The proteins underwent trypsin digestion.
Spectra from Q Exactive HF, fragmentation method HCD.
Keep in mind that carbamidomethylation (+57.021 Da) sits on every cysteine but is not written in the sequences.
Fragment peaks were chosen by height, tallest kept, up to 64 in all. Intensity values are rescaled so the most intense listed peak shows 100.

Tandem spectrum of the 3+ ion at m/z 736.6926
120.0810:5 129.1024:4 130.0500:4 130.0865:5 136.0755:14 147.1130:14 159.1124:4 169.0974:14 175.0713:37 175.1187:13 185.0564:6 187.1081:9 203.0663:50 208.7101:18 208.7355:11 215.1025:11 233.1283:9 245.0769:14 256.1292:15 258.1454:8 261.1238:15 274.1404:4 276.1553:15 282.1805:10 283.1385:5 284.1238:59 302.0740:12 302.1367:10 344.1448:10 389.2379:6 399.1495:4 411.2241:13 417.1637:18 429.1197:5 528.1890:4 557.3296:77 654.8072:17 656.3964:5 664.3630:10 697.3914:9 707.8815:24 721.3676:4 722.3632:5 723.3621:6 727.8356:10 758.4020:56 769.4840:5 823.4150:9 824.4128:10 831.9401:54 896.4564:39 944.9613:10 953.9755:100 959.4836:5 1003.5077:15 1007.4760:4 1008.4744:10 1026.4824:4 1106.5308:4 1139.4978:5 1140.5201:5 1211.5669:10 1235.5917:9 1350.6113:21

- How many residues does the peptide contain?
  20 residues.

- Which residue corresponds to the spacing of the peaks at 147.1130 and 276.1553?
  The distance between the peaks is 129.0423, which fits the residue mass of glutamate (E), 129.0426.

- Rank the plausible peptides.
  DSVDEFTSADRTDLVPALEK
ID confidence: 0.99

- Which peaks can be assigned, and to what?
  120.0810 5 Imm-F
129.1024 4 y1-H2O
130.0500 4 none
130.0865 5 y1-NH3
136.0755 14 none
147.1130 14 y1
159.1124 4 internal SV-CO
169.0974 14 internal PA
175.0713 37 a2
175.1187 13 none
185.0564 6 b2-H2O
187.1081 9 internal SV
203.0663 50 b2
208.7101 18 none
208.7355 11 none
215.1025 11 internal VD
233.1283 9 none
245.0769 14 internal DE
256.1292 15 none
258.1454 8 y2-H2O
261.1238 15 none
274.1404 4 a3
276.1553 15 y2
282.1805 10 internal PAL
283.1385 5 none
284.1238 59 b3-H2O
302.0740 12 none
302.1367 10 b3
344.1448 10 internal VDE
389.2379 6 y3
399.1495 4 b4-H2O
411.2241 13 internal PALE
417.1637 18 b4
429.1197 5 none
528.1890 4 b5-H2O
557.3296 77 y5
654.8072 17 none
656.3964 5 y6
664.3630 10 y12^2
697.3914 9 none
707.8815 24 y13^2
721.3676 4 none
722.3632 5 none
723.3621 6 none
727.8356 10 none
758.4020 56 y14^2
769.4840 5 y7
823.4150 9 y15-NH3^2
824.4128 10 none
831.9401 54 y15^2
896.4564 39 y16^2
944.9613 10 y17-H2O^2
953.9755 100 y17^2
959.4836 5 none
1003.5077 15 y18^2
1007.4760 4 none
1008.4744 10 none
1026.4824 4 none
1106.5308 4 none
1139.4978 5 none
1140.5201 5 none
1211.5669 10 none
1235.5917 9 none
1350.6113 21 none